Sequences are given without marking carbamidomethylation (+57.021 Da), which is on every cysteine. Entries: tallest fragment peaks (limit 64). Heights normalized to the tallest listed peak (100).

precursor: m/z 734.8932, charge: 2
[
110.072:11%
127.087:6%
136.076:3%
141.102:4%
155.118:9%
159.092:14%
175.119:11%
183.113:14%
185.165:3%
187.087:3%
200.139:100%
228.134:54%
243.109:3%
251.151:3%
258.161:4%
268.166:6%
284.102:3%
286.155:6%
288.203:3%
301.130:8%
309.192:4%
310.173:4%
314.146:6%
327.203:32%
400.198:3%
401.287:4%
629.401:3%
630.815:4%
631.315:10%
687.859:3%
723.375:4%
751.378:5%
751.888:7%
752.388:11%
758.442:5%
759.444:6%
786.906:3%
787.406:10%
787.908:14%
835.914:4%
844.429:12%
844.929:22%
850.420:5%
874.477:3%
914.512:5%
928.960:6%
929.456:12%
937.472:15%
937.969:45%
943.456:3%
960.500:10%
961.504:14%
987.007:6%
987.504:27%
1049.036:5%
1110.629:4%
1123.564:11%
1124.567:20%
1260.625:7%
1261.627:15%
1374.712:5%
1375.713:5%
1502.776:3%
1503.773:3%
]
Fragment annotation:
159.092: imm W
175.119: y1
288.203: y2
914.512: y7
1110.629: y9
Proposed peptides:
* ATGEPVPTIEWLR: good, 90%
Mods: none
Molecular formula: C67H105N17O20
Monoisotopic mass: 1467.7722 Da
Bonds covered: 4 of 12
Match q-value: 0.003
Protein's organism: Mus musculus
Measured neutral mass: 1467.772 Da
Order not shown by the fragments: A1-E4, P5-V6, P7-W11
Apparently also in the isolation window: NLVWNAGALHYSDEVEIIR, 3+, precursor 733.71. Ions: b2 228.134, b3 327.203, y3 401.287, y5 629.401, y6 758.442, y8 960.500, y9 1123.564, y10 1260.625

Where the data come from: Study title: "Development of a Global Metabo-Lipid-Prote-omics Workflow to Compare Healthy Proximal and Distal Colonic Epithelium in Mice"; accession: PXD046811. Taxon: Mus musculus. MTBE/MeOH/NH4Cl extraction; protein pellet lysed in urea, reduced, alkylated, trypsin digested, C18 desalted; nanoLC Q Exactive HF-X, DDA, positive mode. Conditions of this sample: genotype: wild type; health: healthy. The digestion used trypsin. Which instrument and fragmentation? Q Exactive HF-X and HCD.